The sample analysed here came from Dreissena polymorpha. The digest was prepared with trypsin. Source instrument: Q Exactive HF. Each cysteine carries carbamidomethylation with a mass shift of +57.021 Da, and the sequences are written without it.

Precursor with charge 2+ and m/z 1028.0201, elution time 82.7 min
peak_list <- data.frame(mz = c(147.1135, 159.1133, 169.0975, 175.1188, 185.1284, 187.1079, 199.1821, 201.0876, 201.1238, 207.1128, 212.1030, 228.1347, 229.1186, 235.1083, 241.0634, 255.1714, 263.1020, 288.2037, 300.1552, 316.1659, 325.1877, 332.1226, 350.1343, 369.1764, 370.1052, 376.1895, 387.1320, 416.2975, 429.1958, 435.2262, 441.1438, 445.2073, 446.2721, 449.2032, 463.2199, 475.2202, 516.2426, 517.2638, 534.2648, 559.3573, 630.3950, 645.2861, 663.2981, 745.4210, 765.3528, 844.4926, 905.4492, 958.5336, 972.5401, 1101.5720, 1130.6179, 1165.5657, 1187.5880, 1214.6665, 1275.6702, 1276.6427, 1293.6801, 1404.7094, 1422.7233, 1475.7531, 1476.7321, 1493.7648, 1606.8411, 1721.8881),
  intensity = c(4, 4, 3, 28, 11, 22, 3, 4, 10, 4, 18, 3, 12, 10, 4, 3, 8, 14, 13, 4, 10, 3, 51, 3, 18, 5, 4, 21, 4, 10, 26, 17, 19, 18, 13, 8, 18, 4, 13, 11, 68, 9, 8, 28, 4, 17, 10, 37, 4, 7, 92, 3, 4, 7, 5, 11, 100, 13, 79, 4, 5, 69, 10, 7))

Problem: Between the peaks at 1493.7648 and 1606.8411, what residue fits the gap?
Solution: Gap of 113.0763 observed, consistent with residue mass 113.0841 for leucine or isoleucine (L/I).

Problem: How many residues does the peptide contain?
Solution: 19 amino acid residues.

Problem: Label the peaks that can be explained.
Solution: [(175.1188, "y1+"), (288.2037, "y2+"), (446.2721, "y4+"), (559.3573, "y5+"), (630.3950, "y6+"), (745.4210, "y7+"), (844.4926, "y8+"), (958.5336, "y9+"), (1130.6179, "y11+"), (1293.6801, "y12+"), (1422.7233, "y13+"), (1493.7648, "y14+"), (1606.8411, "y15+"), (187.1079, "b2+"), (449.2032, "b4+"), (1275.6702, "y12-H2O+"), (1404.7094, "y13-H2O+"), (1475.7531, "y14-H2O+"), (1476.7321, "y14-NH3+"), (169.0975, "b2-H2O+"), (316.1659, "b3-H2O+"), (159.1133, "a2+"), (185.1284, "int(LA)"), (201.0876, "int(AE)"), (201.1238, "int(DL-CO)"), (207.1128, "int(SF-CO)"), (229.1186, "int(DL)"), (235.1083, "int(SF)"), (263.1020, "int(FD)"), (300.1552, "int(DLA)"), (332.1226, "int(SFD-H2O)"), (350.1343, "int(SFD)"), (376.1895, "int(FDL)"), (429.1958, "int(DLAE)"), (463.2199, "int(SFDL)")]

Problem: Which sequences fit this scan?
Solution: VSFDLAEYTANVDALGTLR, 99%

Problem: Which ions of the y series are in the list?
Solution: y1, y2, y4, y5, y6, y7, y8, y9, y11, y12, y13, y14 and y15.

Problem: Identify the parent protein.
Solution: GDP-mannose 4,6 dehydratase (DPMN_070451, A0A9D3Z1B8), residues 98 to 116.

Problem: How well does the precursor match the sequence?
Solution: Using the theoretical m/z of 1028.0233, one obtains an error of -3.1 ppm.

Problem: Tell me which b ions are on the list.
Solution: b2 and b4.